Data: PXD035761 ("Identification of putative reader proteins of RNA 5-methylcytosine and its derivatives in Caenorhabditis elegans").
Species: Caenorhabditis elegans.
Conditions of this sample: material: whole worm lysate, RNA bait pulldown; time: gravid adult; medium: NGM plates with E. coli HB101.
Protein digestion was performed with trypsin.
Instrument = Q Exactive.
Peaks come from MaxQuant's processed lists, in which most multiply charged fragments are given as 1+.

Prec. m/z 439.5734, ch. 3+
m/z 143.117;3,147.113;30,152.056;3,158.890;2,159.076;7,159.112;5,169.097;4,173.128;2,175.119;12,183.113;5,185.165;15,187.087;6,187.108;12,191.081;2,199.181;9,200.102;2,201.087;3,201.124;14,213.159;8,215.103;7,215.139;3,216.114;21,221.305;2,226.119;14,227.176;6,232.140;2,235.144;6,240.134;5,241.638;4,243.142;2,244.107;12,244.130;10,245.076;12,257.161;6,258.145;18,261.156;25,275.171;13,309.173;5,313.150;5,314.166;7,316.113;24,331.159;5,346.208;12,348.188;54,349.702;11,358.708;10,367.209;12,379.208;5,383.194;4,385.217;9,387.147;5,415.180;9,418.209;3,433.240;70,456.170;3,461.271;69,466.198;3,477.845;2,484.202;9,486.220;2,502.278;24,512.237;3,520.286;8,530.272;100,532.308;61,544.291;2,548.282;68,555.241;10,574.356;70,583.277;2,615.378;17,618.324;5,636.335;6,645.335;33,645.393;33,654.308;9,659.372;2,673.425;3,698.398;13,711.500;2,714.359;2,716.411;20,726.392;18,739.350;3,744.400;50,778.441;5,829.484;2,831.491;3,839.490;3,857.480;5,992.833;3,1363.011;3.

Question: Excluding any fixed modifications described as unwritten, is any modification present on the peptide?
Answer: No, there is none to report.

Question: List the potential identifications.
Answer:
1) VDEAASVLVSAQK | 99%

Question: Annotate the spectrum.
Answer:
- y1, 147.11
- a2, 187.11
- b2, 215.10
- y2-H2O, 257.16
- y2-NH3, 258.15
- y2, 275.17
- DEA internal, 316.11
- y3, 346.21
- b4, 415.18
- y4, 433.24
- b5, 486.22
- y5, 532.31
- b6-H2O, 555.24
- y6, 645.39
- b7-H2O, 654.31
- y8, 831.49